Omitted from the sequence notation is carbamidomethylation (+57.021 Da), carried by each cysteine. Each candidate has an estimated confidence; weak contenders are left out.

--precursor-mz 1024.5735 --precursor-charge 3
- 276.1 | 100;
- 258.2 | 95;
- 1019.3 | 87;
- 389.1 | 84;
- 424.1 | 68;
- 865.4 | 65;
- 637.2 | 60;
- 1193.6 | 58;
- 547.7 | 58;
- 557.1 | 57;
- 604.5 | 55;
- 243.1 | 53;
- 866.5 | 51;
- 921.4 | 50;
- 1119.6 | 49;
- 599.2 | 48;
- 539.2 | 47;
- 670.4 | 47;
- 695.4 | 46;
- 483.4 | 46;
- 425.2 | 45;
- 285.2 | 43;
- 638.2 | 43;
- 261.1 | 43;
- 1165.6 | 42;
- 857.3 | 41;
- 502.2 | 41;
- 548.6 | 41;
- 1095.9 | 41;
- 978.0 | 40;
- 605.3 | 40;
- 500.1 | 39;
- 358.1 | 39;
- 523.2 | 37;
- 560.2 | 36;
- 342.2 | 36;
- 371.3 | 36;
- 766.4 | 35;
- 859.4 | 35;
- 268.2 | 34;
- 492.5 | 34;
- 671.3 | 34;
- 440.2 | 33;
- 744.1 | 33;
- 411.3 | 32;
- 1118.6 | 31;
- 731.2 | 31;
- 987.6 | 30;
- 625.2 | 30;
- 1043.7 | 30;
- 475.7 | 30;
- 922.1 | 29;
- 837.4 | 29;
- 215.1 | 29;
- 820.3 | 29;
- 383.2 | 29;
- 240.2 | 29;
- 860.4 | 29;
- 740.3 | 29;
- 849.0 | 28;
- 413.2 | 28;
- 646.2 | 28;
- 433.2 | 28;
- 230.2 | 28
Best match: KRPSLIAVTQLTSTSEQIMKDELLIEK
Assignment confidence: very high, 99%
Close rivals: none
Mods: none; Elemental formula: C134H235N35O44S; Calculated monoisotopic mass: 3070.6948 Da; Bond coverage: 12 of 26; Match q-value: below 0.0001; Source protein: Orotidine 5'-phosphate decarboxylase (pyrF, P25971); Location: 112-138; Measured neutral mass: 3070.699 Da; Residues whose order the peaks leave open: K1-R2, P3-I6, T9-L11, T12-E16, Q17-I18, D21-L23, E26-K27
Peak assignments: 276.1 is y2+ | 389.1 is y3+ | 502.2 is y4+ | 859.4 is y7+ | 987.6 is y8+ | 1118.6 is y9+ | 285.2 is b2+ | 695.4 is b6+ | 766.4 is b7+ | 865.4 is b8+ | 433.2 is b8++ | 604.5 is b11++ | 857.3 is b16++ | 978.0 is b18++ | 837.4 is a8+ | 740.3 is b14-H2O++ or b14-NH3++

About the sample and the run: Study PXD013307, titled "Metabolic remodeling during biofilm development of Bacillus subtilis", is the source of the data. Sample organism: Bacillus subtilis subsp. subtilis NCIB 3610 = ATCC 6051 = DSM 10. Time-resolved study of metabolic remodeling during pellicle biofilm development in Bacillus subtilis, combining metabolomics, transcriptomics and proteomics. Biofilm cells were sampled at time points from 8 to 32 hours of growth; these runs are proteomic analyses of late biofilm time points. Recorded for this sample: strain: NCIB 3610; material: pellicle biofilm cells; time: 28 h. Protease: trypsin. How were the ions fragmented? By HCD. Fragments were measured at unit resolution, so match them within 0.5 m/z.